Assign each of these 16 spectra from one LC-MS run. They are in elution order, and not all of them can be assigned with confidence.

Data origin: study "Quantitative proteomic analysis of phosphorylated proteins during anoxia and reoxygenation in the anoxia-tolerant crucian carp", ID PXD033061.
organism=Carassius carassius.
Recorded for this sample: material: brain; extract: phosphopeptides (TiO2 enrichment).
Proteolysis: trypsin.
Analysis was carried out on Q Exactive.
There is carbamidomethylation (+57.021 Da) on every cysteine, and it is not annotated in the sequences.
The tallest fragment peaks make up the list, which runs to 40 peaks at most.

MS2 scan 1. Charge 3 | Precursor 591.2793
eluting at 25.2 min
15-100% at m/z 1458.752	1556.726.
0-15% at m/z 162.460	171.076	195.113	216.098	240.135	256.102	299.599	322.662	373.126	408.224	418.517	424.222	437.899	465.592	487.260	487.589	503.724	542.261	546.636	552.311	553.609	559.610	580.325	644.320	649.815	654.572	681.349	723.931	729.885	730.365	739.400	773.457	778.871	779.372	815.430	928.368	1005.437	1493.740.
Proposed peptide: TNPPTQKPPS(+79.97)PPM(+15.99)AGR - 85%
Chemical formula: C72H119N22O26PS | Share of listed intensity explained: 65% | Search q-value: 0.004
Ion assignments:
195.11: internal PP
216.10: b2
322.66: y6^2
424.22: b8-NH3^2
552.31: internal PPTQK
580.33: y6-CH4SO
644.32: y6
681.35: y13-H3PO4^2
729.89: y14-H3PO4^2
778.87: y14^2
1005.44: y9
1458.75: y14-H3PO4
1556.73: y14

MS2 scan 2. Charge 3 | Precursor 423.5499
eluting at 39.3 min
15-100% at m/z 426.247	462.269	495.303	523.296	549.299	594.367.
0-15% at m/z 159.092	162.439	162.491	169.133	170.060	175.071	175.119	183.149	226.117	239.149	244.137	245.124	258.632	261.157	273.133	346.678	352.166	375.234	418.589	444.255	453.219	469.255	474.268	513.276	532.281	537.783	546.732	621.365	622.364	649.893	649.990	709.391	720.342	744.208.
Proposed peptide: SRLS(+79.97)PVSSLSR - 90%; or S(+79.97)RLSPVSSLSR - 5%
The doubt is over which residue is modified.
Chemical formula: C49H90N17O20P | Share of listed intensity explained: 47% | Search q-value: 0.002
Ion assignments (best match):
175.07: internal SS
175.12: y1
244.14: b2
245.12: y2-NH3
375.23: y3
426.25: b4-H3PO4
444.26: y4-H2O
462.27: y4
523.30: b5-H3PO4
549.30: y5
622.36: b6-H3PO4
709.39: b7-H3PO4
720.34: b6

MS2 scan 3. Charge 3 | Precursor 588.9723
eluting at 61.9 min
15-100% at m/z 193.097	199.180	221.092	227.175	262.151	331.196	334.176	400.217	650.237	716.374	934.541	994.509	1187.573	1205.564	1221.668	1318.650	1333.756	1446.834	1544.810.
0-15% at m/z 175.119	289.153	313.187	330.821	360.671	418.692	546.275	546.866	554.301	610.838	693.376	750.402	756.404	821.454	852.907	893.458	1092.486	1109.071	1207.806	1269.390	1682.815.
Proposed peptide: GYLLLLTHNNKS(+79.97)PSK - 95%
Chemical formula: C76H126N21O25P | Share of listed intensity explained: 79%
Ion assignments:
193.10: a2
199.18: internal LL-CO
221.09: b2
227.18: internal LL
313.19: y3-H2O
331.20: y3
334.18: b3
400.22: y4-H3PO4
418.69: y7-H2O^2
554.30: y10-H3PO4^2
610.84: y11-H3PO4^2
716.37: y12^2
756.40: y7-H3PO4
893.46: y8-H3PO4
994.51: y9-H3PO4
1092.49: y9
1187.57: y10-H2O
1205.56: y10
1318.65: y11
1333.76: y12-H3PO4
1446.83: y13-H3PO4
1544.81: y13

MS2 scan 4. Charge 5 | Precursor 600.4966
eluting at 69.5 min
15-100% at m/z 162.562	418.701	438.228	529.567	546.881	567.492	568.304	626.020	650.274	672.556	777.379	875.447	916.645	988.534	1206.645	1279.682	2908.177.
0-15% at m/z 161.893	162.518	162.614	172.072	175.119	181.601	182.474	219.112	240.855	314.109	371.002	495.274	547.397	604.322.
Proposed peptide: FAEKPPSRPSS(+79.97)PSSSAVAFLPSLHEHR - 25%; or FAEKPPS(+79.97)RPSSPSSSAVAFLPSLHEHR - 5%; or FAEKPPSRPS(+79.97)SPSSSAVAFLPSLHEHR - 5%; or FAEKPPSRPSSPSSS(+79.97)AVAFLPSLHEHR - 5%
The doubt is over which residue is modified.
Ion assignments (best match):
175.12: y1
219.11: b2
438.23: y7^2
568.30: y9^2
875.45: y7
988.53: y8
1206.65: y10

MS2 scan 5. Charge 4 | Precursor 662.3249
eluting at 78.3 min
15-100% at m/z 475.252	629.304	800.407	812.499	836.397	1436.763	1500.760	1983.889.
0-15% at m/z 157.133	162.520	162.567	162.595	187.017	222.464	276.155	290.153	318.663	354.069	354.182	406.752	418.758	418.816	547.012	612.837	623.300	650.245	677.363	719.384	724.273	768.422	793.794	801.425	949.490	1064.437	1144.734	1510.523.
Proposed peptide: ARVDHGAEIVM(+15.99)EALRLSGGTS(+79.97)PQR - 70%; or ARVDHGAEIVM(+15.99)EALRLSGGT(+79.97)SPQR - 10%; or ARVDHGAEIVM(+15.99)EALRLS(+79.97)GGTSPQR - 10%
The doubt is over which residue is modified.
Ion assignments (best match):
290.15: b5^2
318.66: b6^2
354.18: b7^2
475.25: b9^2
612.84: y12-H3PO4^2
677.36: y13-H3PO4^2
800.41: y15-H3PO4^2
836.40: b8
949.49: b9
1500.76: y14-H3PO4

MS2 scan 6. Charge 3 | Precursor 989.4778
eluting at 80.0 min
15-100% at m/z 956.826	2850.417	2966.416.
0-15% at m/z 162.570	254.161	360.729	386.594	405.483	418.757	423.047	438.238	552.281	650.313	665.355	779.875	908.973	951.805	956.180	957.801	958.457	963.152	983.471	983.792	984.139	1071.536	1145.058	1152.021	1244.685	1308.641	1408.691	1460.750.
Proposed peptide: RPTVESHRVS(+79.97)ITDLQDCVQLNQYK - 30%; or RPTVES(+79.97)HRVSITDLQDCVQLNQYK - 25%; or RPT(+79.97)VESHRVSITDLQDCVQLNQYK - 25%; or RPTVESHRVSIT(+79.97)DLQDCVQLNQYK - 5%
The doubt is over which residue is modified.
Ion assignments (best match):
254.16: b2
438.24: y3
552.28: y4
665.36: y5
779.88: b13^2
908.97: b16-H3PO4^2
956.83: parent-H3PO4^3
983.47: parent-H2O^3
983.79: parent-NH3^3
1244.69: b11-H3PO4
1408.69: y11
1460.75: b13-H3PO4
2966.42: parent

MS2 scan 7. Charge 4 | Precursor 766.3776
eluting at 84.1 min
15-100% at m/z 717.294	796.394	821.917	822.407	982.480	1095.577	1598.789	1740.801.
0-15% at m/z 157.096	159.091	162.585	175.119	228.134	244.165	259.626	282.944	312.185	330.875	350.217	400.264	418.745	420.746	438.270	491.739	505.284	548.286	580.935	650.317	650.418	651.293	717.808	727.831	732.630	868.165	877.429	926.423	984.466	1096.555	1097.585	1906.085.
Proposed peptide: LVHPDYAWIVQPSSGAAYERPGTS(+79.97)PKR - 65%; or LVHPDYAWIVQPS(+79.97)SGAAYERPGTSPKR - 5%; or LVHPDYAWIVQPSSGAAYERPGT(+79.97)SPKR - 5%; or LVHPDYAWIVQPSS(+79.97)GAAYERPGTSPKR - 5%
The doubt is over which residue is modified.
Ion assignments (best match):
159.09: imm(W)
175.12: y1
228.13: internal VQ
350.22: b3
400.26: y3
438.27: internal IVQP
491.74: b8^2
505.28: y9-H3PO4^2
548.29: b9^2
580.94: y16^3
651.29: y5-NH3
796.39: b7
821.92: y16-H3PO4^2
926.42: y17-NH3^2
982.48: b8
984.47: y18^2
1740.80: y16

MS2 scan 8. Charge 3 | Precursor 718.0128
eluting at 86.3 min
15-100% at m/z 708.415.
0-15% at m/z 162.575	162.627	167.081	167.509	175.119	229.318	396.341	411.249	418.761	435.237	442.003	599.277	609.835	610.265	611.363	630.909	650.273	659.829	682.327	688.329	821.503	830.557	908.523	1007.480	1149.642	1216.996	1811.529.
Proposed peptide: YKDANIMS(+79.97)PGSSLPSLHVR - 90%
Chemical formula: C90H147N26O31PS | Share of listed intensity explained: 73%
Ion assignments:
175.12: y1
411.25: y3
435.24: internal PSLH
609.84: y12-H3PO4^2
611.36: y5
688.33: b6-NH3
708.42: y6
821.50: y7
908.52: y8
1149.64: y11

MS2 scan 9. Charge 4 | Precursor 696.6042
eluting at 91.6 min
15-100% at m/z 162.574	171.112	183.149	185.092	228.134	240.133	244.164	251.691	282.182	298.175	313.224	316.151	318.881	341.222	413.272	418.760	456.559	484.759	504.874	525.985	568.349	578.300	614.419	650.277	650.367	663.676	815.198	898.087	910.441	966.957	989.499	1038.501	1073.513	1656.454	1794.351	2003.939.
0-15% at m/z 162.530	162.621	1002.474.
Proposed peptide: GLGISPLAAADGASVSKPEISVSAHGS(+79.97)PK - 70%; or GLGISPLAAADGASVSKPEIS(+79.97)VSAHGSPK - 5%; or GLGISPLAAADGAS(+79.97)VSKPEISVSAHGSPK - 5%; or GLGISPLAAADGASVS(+79.97)KPEISVSAHGSPK - 5%
The doubt is over which residue is modified.
Ion assignments (best match):
171.11: b2
228.13: b3
244.16: y2
282.18: internal PLA
298.18: internal ISP
313.22: a4
341.22: b4
578.30: y6-H3PO4
966.96: y19^2
1002.47: y20^2
1073.51: y22^2
2003.94: y20

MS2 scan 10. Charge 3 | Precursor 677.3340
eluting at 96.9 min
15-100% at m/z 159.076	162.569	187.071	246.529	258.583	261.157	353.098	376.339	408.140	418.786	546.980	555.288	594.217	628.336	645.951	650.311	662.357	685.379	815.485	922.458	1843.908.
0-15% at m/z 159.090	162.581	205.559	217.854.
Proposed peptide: DAYDELLTHAEIQGNVNK - 60%
Ion assignments:
159.08: a2
187.07: b2
261.16: y2
408.14: internal YDE
555.29: y10^2
662.36: y12^2
922.46: y16^2
1843.91: y16

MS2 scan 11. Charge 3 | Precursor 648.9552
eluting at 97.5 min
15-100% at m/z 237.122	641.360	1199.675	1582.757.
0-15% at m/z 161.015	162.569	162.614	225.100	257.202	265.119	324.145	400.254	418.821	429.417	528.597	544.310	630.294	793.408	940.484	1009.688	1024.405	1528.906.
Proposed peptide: TYFSHWSDLS(+79.97)PGSGPVK - 85%
Chemical formula: C86H122N21O29P | Share of listed intensity explained: 45% | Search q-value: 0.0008
Ion assignments:
237.12: a2
265.12: b2
324.15: internal HW
400.25: y4
544.31: y6
641.36: y7
1024.41: b8
1582.76: y15-H3PO4

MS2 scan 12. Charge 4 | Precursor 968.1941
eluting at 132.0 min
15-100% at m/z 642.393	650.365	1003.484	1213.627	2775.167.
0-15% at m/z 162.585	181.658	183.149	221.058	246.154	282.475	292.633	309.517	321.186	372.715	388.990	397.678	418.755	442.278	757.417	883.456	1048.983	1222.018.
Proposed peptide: VNSLCTEDES(+79.97)PHKQFSTSSIDLTPLDMDSLPVAR - 25%; or VNS(+79.97)LCTEDESPHKQFSTSSIDLTPLDMDSLPVAR - 5%; or VNSLCTEDESPHKQFS(+79.97)TSSIDLTPLDMDSLPVAR - 5%; or VNSLCTEDESPHKQFSTS(+79.97)SIDLTPLDMDSLPVAR - 5%
The doubt is over which residue is modified.
Ion assignments (best match):
246.15: y2
442.28: y4
642.39: y6
757.42: y7
1003.48: y9
1213.63: y11
1222.02: b21^2

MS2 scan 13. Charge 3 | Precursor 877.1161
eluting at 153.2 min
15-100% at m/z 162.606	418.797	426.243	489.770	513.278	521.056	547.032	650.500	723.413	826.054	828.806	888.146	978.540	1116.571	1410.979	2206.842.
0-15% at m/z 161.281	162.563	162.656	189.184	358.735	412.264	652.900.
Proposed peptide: VTDLLGGLALTQAGSSS(+79.97)PSAPLSPGPR - 30%; or VTDLLGGLALTQAGS(+79.97)SSPSAPLSPGPR - 10%; or VTDLLGGLALTQAGSS(+79.97)SPSAPLSPGPR - 10%; or VT(+79.97)DLLGGLALTQAGSSSPSAPLSPGPR - 5%
The doubt is over which residue is modified.
Ion assignments (best match):
426.24: y4
489.77: y10^2
513.28: y5
723.41: y7
978.54: y10

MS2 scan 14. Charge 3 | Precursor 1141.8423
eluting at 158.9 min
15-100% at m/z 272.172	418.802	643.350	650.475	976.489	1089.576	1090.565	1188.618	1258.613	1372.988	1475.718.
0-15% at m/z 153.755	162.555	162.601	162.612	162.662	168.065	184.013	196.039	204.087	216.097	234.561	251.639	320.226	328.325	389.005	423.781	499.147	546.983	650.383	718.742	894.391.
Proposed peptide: STSAGSTPTHT(+79.97)PQDCLAGVGDDVLDAFSQGVPR - 15%; or STSAGST(+79.97)PTHTPQDCLAGVGDDVLDAFSQGVPR - 15%; or S(+79.97)TSAGSTPTHTPQDCLAGVGDDVLDAFSQGVPR - 10%; or STSAGS(+79.97)TPTHTPQDCLAGVGDDVLDAFSQGVPR - 5%
The doubt is over which residue is modified.
Ion assignments (best match):
216.10: internal SQ
272.17: y2
643.35: y6
976.49: y9
1089.58: y10
1188.62: y11
1475.72: y14

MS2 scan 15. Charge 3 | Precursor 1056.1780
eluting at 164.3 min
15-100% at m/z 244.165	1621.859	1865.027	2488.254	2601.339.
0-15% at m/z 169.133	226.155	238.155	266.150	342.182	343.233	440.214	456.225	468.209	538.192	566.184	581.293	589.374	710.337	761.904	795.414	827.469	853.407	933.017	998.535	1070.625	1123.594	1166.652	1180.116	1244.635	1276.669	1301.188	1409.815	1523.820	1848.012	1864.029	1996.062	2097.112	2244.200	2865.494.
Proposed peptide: SDS(+79.97)PVIEDFTMPPFNPNKPVGLDFVVPK - 65%; or S(+79.97)DSPVIEDFTMPPFNPNKPVGLDFVVPK - 25%
The doubt is over which residue is modified.
Ion assignments (best match):
226.16: y2-H2O
244.17: y2
342.18: internal PPF
343.23: y3
456.23: internal PPFN
468.21: b5-H3PO4
538.19: a5
566.18: b5
581.29: b6-H3PO4
589.37: y5
710.34: b7-H3PO4
933.02: y17^2
998.54: y18^2
1070.63: y10
1180.12: y21^2
1244.64: y22^2
1301.19: y23^2
1409.82: y13
1848.01: y17-NH3
1865.03: y17
1996.06: y18
2097.11: y19
2244.20: y20
2488.25: y22
2601.34: y23

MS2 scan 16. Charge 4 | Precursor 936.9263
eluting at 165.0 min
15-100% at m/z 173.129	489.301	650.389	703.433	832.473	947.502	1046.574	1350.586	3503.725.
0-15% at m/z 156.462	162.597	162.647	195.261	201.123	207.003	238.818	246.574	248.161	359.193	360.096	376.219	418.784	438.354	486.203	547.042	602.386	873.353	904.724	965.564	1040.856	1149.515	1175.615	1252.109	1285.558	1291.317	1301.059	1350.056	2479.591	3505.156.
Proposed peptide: SLM(+15.99)S(+79.97)S(+79.97)PEDLTKDFEALKAEETAEVDETLLQTK - 35%; or SLM(+15.99)SS(+79.97)PEDLTKDFEALKAEET(+79.97)AEVDETLLQTK - 20%; or SLM(+15.99)SS(+79.97)PEDLT(+79.97)KDFEALKAEETAEVDETLLQTK - 20%; or SLM(+15.99)S(+79.97)SPEDLTKDFEALKAEET(+79.97)AEVDETLLQTK - 5%
The doubt is over which residue is modified.
Ion assignments (best match):
173.13: a2
201.12: b2
248.16: y2
359.19: y3-NH3
376.22: y3
489.30: y4
602.39: y5
703.43: y6
832.47: y7
947.50: y8
1046.57: y9
1175.62: y10
1301.06: b23-H3PO4^2
1350.06: b23^2